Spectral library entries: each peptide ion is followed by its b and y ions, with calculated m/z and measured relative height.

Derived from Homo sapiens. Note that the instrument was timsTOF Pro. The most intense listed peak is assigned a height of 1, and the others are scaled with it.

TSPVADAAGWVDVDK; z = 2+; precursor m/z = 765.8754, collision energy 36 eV
361.208 <0.082> "y3"
385.208 <0.536> "b4"
456.245 <0.882> "b5"
476.235 <0.264> "y4"
575.304 <0.673> "y5"
642.309 <0.609> "b7"
713.346 <0.509> "b8"
761.383 <0.873> "y6"
770.368 <0.646> "b9"
818.404 <0.827> "y7"
889.441 <0.282> "y8"
960.479 <0.691> "y9"
1055.516 <0.391> "b11"
1075.505 <0.491> "y10"
1146.543 <1.000> "y11"
1245.611 <0.482> "y12"
1342.664 <0.236> "y13"

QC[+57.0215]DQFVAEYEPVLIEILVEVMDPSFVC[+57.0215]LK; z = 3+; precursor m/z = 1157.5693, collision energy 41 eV
420.228 <0.324> "y3"
519.296 <0.865> "y4"
753.396 <1.000> "y6"
778.319 <0.712> "b6"
849.356 <0.396> "b7"
850.449 <0.180> "y7"
965.476 <0.387> "y8"
978.399 <0.478> "b8"
1096.517 <0.496> "y9"
1141.462 <0.622> "b9"
1195.585 <0.504> "y10"
1270.505 <0.793> "b10"
1324.628 <0.514> "y11"
1423.696 <0.775> "y12"

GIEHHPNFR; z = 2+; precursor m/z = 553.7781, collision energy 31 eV
437.214 <0.318> "b4"
533.283 <1.000> "y4"
574.273 <0.182> "b5"
670.342 <0.578> "y5"
671.326 <0.399> "b6"
807.401 <0.101> "y6"
932.437 <0.376> "b8"
936.443 <0.202> "y7"

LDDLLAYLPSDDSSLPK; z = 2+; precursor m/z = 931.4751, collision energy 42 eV
244.166 <1.000> "y2"
344.145 <0.832> "b3"
357.250 <0.916> "y3"
444.282 <0.714> "y4"
457.229 <0.798> "b4"
570.313 <0.647> "b5"
641.350 <0.580> "b6"
646.341 <0.689> "y6"
761.368 <0.622> "y7"
804.414 <0.563> "b7"
848.400 <0.639> "y8"
917.498 <0.882> "b8"
945.452 <0.529> "y9"
1058.536 <0.487> "y10"
1221.600 <0.563> "y11"
1292.637 <0.269> "y12"

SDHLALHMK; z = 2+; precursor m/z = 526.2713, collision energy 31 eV
340.125 <0.643> "b3"
415.212 <0.707> "y3"
453.209 <0.754> "b4"
524.246 <0.421> "b5"
528.296 <0.667> "y4"
599.333 <1.000> "y5"
637.330 <0.651> "b6"
712.417 <0.738> "y6"
774.389 <0.428> "b7"

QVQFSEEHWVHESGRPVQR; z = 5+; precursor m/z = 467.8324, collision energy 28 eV
228.134 <0.691> "b2"
464.752 <0.450> "y8++"
499.299 <0.819> "y4"
533.281 <0.772> "y9++"
582.815 <0.751> "y10++"
586.262 <0.604> "b9++"
675.855 <0.517> "y11++"
744.384 <1.000> "y12++"
799.453 <0.738> "y7"
928.496 <0.309> "y8"

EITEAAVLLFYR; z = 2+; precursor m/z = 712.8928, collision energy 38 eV
243.134 <0.488> "b2"
338.182 <0.493> "y2"
344.182 <0.545> "b3"
473.224 <0.335> "b4"
485.251 <0.641> "y3"
544.261 <0.479> "b5"
598.335 <0.833> "y4"
615.298 <0.507> "b6"
711.419 <0.708> "y5"
714.367 <0.230> "b7"
810.487 <0.402> "y6"
827.451 <0.297> "b8"
881.524 <0.799> "y7"
952.561 <1.000> "y8"
1081.604 <0.344> "y9"
1182.652 <0.402> "y10"

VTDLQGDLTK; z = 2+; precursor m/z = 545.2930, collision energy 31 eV
316.150 <0.815> "b3"
361.245 <0.941> "y3"
429.234 <0.664> "b4"
476.271 <0.504> "y4"
533.293 <0.723> "y5"
614.314 <0.782> "b6"
661.352 <0.840> "y6"
729.341 <0.874> "b7"
774.436 <0.563> "y7"
889.463 <1.000> "y8"
990.510 <0.496> "y9"

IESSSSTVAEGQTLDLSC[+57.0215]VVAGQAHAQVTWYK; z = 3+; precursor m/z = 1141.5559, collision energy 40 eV
417.198 <1.000> "b4"
496.255 <0.500> "y3"
791.378 <0.940> "b8"
862.415 <0.600> "b9"
902.944 <0.630> "y16++"
991.458 <0.770> "b10"
1316.645 <0.450> "y24++"
1390.670 <0.960> "b14"

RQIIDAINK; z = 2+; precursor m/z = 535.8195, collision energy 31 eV
261.156 <0.241> "y2"
398.251 <0.542> "b3"
445.277 <0.153> "y4"
511.335 <0.211> "b4"
560.304 <0.141> "y5"
626.362 <1.000> "b5"
673.388 <0.106> "y6"
697.399 <0.415> "b6"
786.472 <0.149> "y7"
810.483 <0.744> "b7"
914.531 <0.043> "y8"
924.526 <0.331> "b8"